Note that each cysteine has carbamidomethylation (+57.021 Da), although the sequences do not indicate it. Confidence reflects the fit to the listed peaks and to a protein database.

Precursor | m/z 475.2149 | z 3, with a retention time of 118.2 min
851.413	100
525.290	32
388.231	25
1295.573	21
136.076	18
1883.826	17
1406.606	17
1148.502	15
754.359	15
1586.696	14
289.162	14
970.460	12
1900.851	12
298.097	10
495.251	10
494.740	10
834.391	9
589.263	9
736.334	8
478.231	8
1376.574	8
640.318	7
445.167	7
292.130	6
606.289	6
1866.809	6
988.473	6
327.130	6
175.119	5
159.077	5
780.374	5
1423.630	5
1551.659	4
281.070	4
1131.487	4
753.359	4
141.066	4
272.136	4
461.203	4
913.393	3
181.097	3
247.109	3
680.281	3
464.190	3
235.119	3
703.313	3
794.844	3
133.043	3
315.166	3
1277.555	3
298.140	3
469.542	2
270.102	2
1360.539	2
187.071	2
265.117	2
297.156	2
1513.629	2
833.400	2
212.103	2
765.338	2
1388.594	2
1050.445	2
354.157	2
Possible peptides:
1. QFCHPNDHVNR - 99%
Modified residues: only the fixed ones
Calculated mass: 1422.6211 Da
Error: +1.2 ppm
Cleavages seen: 10 of 10
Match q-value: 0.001
From protein: Aspartate ammonia-lyase (aspA, P56149)
Location: 125-135
Observed mass: 1422.623 Da
Stretches of unproven order: none
What each peak is: 133.043 = Imm-C(cam), 175.119 = y(1), 212.103 = internal PN, 235.119 = internal HP, 270.102 = internal CH-CO, 272.136 = y(2)-NH3, 289.162 = y(2), 298.097 = internal CH, 327.130 = b(5)-NH3++, 388.231 = y(3), 445.167 = internal FCH, 464.190 = internal HPND, 469.542 = p-NH3+++, 494.740 = y(8)++, 525.290 = y(4), 640.318 = y(5), 754.359 = y(6), 833.400 = y(7)-H2O, 834.391 = y(7)-NH3, 851.413 = y(7), 970.460 = y(8)-H2O, 988.473 = y(8), 1131.487 = y(9)-NH3, 1148.502 = y(9), 1277.555 = y(10)-H2O, 1295.573 = y(10), 1423.630 = p

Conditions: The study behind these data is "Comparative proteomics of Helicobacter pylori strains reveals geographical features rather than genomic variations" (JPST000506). Proteins were proteolysed with trypsin.